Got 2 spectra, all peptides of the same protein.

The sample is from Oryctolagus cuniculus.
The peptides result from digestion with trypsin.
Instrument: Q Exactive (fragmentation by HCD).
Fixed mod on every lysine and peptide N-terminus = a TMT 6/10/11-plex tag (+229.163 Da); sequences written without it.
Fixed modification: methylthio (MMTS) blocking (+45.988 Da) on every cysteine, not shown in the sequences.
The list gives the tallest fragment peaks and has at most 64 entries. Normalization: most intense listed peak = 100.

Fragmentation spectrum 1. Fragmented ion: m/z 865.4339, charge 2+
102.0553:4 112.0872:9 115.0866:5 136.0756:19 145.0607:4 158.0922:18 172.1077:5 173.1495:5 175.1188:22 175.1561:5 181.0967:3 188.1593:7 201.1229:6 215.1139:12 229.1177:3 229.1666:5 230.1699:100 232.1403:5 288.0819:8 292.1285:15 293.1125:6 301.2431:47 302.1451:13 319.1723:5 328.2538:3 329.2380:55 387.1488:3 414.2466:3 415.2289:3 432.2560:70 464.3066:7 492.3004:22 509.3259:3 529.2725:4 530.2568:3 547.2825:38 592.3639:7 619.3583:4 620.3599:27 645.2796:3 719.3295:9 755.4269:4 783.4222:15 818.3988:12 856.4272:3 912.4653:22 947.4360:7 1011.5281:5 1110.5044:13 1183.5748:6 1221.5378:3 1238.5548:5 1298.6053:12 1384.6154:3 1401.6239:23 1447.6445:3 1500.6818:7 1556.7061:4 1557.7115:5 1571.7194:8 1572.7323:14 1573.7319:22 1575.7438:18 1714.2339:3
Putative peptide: VYQYEVGDDLSGR - 0.99
Interpreted peaks: 230.1699: whole tag, 432.2560: y4, 329.2380: b1, 301.2431: a1, 547.2825: y5, 620.3599: b3, 1401.6239: y12, 492.3004: b2, 175.1188: y1, 912.4653: b5, 136.0756: imm Y, 158.0922: y1-17, 783.4222: b4, 292.1285: int. YQ, 1110.5044: y10, 302.1451: y3-17, 818.3988: y8, 215.1139: y2-17, 1298.6053: b9, 719.3295: y7, 112.0872: imm R-17, 288.0819: int. GDD, 947.4360: y9, 592.3639: a3, 464.3066: a2, 293.1125: int. YE, 1183.5748: b8, 201.1229: int. LS, 232.1403: y2, 1011.5281: b6, 319.1723: y3, 1238.5548: y11, 755.4269: a4, 529.2725: y5-18, 145.0607: int. SG, 102.0553: imm E, 415.2289: y4-17, 387.1488: int. VGDD, 1221.5378: y11-17, 229.1177: int. EV, 530.2568: y5-17, 645.2796: y6-17, 856.4272: parent-18^2, 414.2466: y4-18

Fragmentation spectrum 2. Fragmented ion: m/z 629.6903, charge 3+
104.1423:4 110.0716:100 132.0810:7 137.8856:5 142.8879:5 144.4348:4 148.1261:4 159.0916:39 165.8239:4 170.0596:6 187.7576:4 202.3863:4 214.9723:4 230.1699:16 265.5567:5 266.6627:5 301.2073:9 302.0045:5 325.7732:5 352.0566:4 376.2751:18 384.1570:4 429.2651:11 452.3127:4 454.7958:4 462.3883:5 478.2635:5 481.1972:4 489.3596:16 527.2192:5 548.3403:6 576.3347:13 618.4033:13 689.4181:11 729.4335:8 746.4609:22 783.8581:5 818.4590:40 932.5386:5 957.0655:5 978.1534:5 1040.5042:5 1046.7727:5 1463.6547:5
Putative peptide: AQFLEHWQELK - 0.99
Interpreted peaks: 110.0716: imm H, 818.4590: b5, 159.0916: imm W, 746.4609: y4, 376.2751: y1, 230.1699: whole tag, 489.3596: y2, 576.3347: b3, 618.4033: y3, 689.4181: b4, 429.2651: b2, 301.2073: b1, 729.4335: y4-17, 548.3403: a3, 932.5386: y5, 478.2635: b6^2

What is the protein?
Spectrin alpha chain, non-erythrocytic 1 (SPTAN1, G1T346).